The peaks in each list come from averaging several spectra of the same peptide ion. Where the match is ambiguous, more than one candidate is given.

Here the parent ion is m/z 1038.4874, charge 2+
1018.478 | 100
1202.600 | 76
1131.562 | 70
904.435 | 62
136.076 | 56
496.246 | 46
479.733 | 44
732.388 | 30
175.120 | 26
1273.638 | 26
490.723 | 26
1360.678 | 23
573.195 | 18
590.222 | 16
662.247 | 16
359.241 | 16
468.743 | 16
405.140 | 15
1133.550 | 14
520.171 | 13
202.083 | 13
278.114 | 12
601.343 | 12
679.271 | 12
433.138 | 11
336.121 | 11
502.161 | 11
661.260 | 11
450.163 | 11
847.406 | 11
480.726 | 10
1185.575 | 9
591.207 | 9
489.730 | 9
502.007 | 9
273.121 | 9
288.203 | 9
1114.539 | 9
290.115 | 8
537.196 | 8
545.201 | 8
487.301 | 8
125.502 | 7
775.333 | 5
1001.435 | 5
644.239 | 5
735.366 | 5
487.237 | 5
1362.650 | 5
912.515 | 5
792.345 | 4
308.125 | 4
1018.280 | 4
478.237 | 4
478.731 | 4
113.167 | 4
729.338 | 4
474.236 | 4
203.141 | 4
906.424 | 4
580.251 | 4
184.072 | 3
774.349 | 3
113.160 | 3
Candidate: E[Glu->pyro-Glu]RNGYNSAALNGDMNQALR
Match probability: 0.99
Other candidates: none found
Mods: cyclisation to pyroglutamate on E1 | Elemental formula: C84H134N30O30S | Calculated monoisotopic mass: 2074.9603 Da | Share of listed intensity explained: 57% | Organism: Escherichia coli | Order not fixed by the main ion series: E1-N6
Identified fragments: [(175.120, "y1"), (288.203, "y2"), (359.241, "y3"), (487.301, "y4"), (601.343, "y5"), (732.388, "y6"), (847.406, "y7"), (904.435, "y8"), (1018.478, "y9"), (1131.562, "y10"), (1202.600, "y11"), (1273.638, "y12"), (1360.678, "y13"), (1114.539, "y10-NH3"), (1185.575, "y11-NH3"), (184.072, "int. NS-H2O"), (202.083, "int. NS"), (273.121, "int. NSA"), (278.114, "int. YN"), (136.076, "imm(Y)")]

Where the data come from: Sample: Escherichia coli. Fragmentation by HCD.